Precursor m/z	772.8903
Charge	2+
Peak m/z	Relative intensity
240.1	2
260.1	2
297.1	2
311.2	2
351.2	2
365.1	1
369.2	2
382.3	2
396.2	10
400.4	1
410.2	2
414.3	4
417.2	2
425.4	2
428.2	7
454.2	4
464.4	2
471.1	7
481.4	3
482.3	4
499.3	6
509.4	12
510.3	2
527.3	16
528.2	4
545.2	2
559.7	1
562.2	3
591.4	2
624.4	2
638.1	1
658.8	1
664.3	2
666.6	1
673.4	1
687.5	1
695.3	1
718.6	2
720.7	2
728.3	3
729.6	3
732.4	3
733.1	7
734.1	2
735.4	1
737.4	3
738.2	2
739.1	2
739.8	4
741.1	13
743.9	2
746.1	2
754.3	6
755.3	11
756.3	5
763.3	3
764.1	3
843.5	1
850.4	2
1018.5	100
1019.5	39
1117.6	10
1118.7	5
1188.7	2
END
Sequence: VGLSAVPADAC(+71.04)SGAQK, 65%
Precursor neutral mass: 1543.766 Da
Peak labels: 1018.5 [y10] | 1019.5 [y10 13C] | 527.3 [b6] | 509.4 [b6-H2O] | 1117.6 [y11] | 428.2 [b5] | 499.3 [a6] | 1118.7 [y11 13C] | 528.2 [b6 13C] | 764.1 [precursor-H2O++] | 1188.7 [y12] | 510.3 [b6-H2O 13C] | 410.2 [b5-H2O]

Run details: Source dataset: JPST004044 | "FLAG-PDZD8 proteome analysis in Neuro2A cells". The material is from Mus musculus. Sample conditions: strain: Neuro2A; material: cells; extract: FLAG immunoprecipitate. Digest: trypsin. Source instrument: LTQ Orbitrap. Fragments were measured at unit resolution, so match them within 0.5 m/z.